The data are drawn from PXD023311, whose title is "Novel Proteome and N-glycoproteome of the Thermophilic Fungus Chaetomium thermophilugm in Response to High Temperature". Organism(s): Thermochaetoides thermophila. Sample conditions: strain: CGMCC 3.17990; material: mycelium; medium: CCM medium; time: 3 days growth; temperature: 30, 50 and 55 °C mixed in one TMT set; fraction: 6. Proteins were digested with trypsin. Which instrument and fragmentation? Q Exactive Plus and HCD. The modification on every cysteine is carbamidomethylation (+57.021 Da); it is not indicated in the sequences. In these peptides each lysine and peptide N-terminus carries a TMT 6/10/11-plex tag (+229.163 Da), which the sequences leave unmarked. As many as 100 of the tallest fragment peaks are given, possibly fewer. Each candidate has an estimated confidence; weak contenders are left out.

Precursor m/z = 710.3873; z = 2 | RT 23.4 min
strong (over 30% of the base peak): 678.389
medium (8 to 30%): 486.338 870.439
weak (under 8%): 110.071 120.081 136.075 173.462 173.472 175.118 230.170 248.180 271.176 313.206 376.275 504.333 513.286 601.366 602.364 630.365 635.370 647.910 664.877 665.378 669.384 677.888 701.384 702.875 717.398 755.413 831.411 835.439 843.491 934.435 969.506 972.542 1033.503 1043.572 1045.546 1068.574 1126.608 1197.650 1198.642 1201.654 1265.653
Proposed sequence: M(ox)AEIEDVVLR (confidence 99%)
Mods: oxidation on M1 | Calculated monoisotopic mass: 1418.7642 Da | Precursor error: -2.9 ppm | Matched intensity: 72% | Cleavages seen: 7 of 9 | Protein match: Signal peptidase subunit 3 (CTHT_0028510, G0S7R1) | Location: 166-175 | Protein's organism: Chaetomium thermophilum | Order not fixed by the main ion series: I4-E5, V8-L9
Annotated peaks: 175.118 -> y1 | 486.338 -> y4 | 601.366 -> y5 | 843.491 -> y7 | 972.542 -> y8 | 1043.572 -> y9 | 934.435 -> b6 | 1033.503 -> b7 | 271.176 -> y2-NH3 | 513.286 -> y9-H2O²⁺ | 755.413 -> b5-CH4SO | 870.439 -> b6-CH4SO | 969.506 -> b7-CH4SO | 1068.574 -> b8-CH4SO | 678.389 -> prec-CH4SO²⁺ | 701.384 -> prec-H2O²⁺ | 230.170 -> whole tag